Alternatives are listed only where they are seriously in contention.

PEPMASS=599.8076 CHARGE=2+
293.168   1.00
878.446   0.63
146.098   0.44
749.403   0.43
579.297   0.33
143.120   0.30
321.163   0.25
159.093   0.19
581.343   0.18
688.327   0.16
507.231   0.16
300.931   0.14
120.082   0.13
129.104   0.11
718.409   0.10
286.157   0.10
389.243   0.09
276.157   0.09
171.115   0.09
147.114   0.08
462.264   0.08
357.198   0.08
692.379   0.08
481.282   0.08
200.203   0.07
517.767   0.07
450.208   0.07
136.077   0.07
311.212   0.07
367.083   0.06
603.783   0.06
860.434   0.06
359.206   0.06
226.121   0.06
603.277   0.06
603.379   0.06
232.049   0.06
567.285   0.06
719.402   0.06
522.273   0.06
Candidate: (+26.02)-FFEGLGYSPR (probable, 85%)
Modified residues: an acetaldehyde adduct on the N-terminus | Calculated monoisotopic mass: 1197.5819 Da | Error: +15.7 ppm | Bonds covered: 6 of 9 | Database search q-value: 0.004 | Measured neutral mass: 1197.601 Da
Assignments: y3+ 359.206, y4+ 522.273, y5+ 579.297, y6+ 692.379, y7+ 749.403, y8+ 878.446, b2+ 321.163, b3+ 450.208, b4+ 507.231, y8-H2O+ 860.434, a1+ 146.098, a2+ 293.168, internal-GL-CO 143.120, internal-GL 171.115, immonium F 120.082, immonium Y 136.077

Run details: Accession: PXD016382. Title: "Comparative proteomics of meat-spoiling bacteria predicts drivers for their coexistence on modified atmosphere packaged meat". Conditions of this sample: material: bacterial cells; medium: meat simulation medium; time: exponential growth phase. Enzyme: trypsin. Which instrument and fragmentation? Q Exactive HF-X and HCD.